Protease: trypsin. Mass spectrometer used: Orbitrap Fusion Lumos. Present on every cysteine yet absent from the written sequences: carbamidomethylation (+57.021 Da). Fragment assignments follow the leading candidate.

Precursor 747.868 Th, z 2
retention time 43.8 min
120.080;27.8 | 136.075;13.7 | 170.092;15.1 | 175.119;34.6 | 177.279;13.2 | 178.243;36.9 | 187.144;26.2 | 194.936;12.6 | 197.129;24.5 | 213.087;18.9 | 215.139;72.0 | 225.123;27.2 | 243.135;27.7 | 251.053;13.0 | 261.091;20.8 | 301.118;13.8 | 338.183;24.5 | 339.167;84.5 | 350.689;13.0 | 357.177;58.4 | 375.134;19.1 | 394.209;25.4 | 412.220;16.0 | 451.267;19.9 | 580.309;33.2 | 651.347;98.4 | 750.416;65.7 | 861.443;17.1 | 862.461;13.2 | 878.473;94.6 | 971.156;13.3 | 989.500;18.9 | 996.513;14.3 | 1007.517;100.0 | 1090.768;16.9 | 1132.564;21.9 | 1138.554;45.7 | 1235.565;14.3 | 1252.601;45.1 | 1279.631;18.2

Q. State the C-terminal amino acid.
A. R, arginine.

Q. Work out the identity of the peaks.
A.
ion	m/z
y(1)	175.119
y(2)	338.183
y(3)	451.267
y(4)	580.309
y(5)	651.347
y(6)	750.416
y(7)	878.473
y(8)	1007.517
y(9)	1138.554
y(10)	1252.601
b(2)	243.135
b(3)	357.177
y(7)-NH3	861.443
y(8)-H2O	989.500
y(10)-NH3	1235.565
b(2)-H2O	225.123
b(3)-H2O	339.167
a(2)	215.139
internal ME	261.091
internal NME	375.134
imm. Y	136.075

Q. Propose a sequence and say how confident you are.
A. ELNMEQVAEIYR (0.99)

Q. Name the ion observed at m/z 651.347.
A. m/z 651.347 is assigned as y(5), that is, the last 5 residues (AEIYR), charge 1+.

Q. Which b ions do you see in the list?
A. b2 and b3.